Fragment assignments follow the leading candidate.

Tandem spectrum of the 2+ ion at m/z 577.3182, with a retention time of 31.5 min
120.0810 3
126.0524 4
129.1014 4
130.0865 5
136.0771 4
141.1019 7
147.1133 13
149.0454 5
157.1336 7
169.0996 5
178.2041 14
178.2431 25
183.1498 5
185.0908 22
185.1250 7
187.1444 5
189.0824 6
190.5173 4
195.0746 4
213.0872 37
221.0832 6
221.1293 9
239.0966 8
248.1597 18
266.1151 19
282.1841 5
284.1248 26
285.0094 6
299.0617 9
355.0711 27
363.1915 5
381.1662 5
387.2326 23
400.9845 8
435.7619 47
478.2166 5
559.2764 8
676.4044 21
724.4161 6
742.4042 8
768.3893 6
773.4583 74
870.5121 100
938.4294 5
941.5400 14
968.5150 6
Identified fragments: y1 147.11, y6 676.40, y7 773.46, y7++ 387.23, y8 870.51, y8++ 435.76, y9 941.54, b2 213.09, b3 284.12, y1-H2O 129.10, y1-NH3 130.09, b2-H2O 195.07, b3-H2O 266.12, a2 185.09, internal-PA-CO 141.10, internal-PA 169.10, imm(Y) 136.08
Match: DPAPPPVGYLK - very strong
Modifications: none
Molecular formula: C55H84N12O15
Error: +3.4 ppm
Intensity explained: 64%
Backbone bonds with an ion: 5 of 10
Observed mass: 1152.622 Da

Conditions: The biological source of the sample is Pyropia haitanensis. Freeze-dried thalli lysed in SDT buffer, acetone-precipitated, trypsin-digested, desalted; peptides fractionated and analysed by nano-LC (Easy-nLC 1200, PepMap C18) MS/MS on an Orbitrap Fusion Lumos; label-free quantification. Conditions of this sample: material: thalli; treatment: desiccation to 5% relative water content. Enzyme used for proteolysis: trypsin. Acquisition details: instrument Orbitrap Fusion Lumos, fragmentation HCD.